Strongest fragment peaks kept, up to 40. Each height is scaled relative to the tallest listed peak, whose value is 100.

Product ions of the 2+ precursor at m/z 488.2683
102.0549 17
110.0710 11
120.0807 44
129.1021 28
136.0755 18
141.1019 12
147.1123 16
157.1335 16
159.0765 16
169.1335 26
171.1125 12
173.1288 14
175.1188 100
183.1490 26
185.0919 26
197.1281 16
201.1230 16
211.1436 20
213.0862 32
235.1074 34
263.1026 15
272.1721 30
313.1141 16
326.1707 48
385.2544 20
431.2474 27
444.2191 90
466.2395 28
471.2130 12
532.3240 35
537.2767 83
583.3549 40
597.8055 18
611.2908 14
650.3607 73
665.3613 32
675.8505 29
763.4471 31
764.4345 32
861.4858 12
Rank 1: DPLLAYGAR, probability 0.99
Mods: none
Monoisotopic mass: 974.5185 Da
Share of listed intensity explained: 37%
Observed mass: 974.522 Da
Residues the ladder does not order: D1-P2, Y6-A8
Assignments: 136.0755 = immonium Y | 175.1188 = y1 | 185.0919 = a2 | 213.0862 = b2 | 326.1707 = b3 | 466.2395 = y4 | 537.2767 = y5 | 650.3607 = y6 | 763.4471 = y7

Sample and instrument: Enzyme used for proteolysis: trypsin. Instrument: Orbitrap Exploris 480 (fragmentation by HCD).